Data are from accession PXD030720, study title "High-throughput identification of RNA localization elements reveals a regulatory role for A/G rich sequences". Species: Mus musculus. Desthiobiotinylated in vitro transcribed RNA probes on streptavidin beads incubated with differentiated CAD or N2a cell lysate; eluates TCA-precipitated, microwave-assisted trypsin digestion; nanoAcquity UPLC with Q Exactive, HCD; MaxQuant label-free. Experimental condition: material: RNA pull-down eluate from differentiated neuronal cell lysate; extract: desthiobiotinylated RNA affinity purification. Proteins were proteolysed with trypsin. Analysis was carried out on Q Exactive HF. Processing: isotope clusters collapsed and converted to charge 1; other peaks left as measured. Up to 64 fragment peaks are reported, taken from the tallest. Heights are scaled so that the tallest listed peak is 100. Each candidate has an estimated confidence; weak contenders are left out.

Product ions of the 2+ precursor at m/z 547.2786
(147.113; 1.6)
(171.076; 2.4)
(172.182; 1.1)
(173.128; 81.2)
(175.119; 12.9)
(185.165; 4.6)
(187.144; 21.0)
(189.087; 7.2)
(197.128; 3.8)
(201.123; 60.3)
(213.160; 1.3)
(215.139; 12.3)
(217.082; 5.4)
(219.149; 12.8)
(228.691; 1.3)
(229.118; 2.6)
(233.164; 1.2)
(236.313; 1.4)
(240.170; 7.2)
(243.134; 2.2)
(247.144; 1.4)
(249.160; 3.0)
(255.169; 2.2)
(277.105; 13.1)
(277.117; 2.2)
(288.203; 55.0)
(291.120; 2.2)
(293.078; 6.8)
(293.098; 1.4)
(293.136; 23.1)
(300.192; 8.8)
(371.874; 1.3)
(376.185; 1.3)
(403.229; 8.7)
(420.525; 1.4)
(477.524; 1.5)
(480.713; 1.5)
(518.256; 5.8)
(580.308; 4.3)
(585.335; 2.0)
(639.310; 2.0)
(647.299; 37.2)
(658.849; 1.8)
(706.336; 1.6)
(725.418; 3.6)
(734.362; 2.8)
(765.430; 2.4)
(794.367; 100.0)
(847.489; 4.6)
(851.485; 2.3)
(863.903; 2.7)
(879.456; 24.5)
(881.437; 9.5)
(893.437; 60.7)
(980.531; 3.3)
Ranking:
#1 SLVFEDDLR (99%)
Chemical formula: C48H76N12O17
Calculated monoisotopic mass: 1092.5451 Da
Bond coverage: 7 of 8
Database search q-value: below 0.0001
Protein match: Procollagen galactosyltransferase 1 (Colgalt1, Q8K297)
Residues: 426-434
Taxon: Mus musculus
Order taken from the database: S1-L2
Identified fragments: 173.128 = a2, 175.119 = y1, 185.165 = internal LV-CO, 201.123 = b2, 213.160 = internal LV, 219.149 = internal VF-CO, 229.118 = internal DL, 247.144 = internal VF, 277.117 = internal FE, 288.203 = y2, 300.192 = b3, 376.185 = internal VFE, 403.229 = y3, 518.256 = y4, 647.299 = y5, 794.367 = y6, 893.437 = y7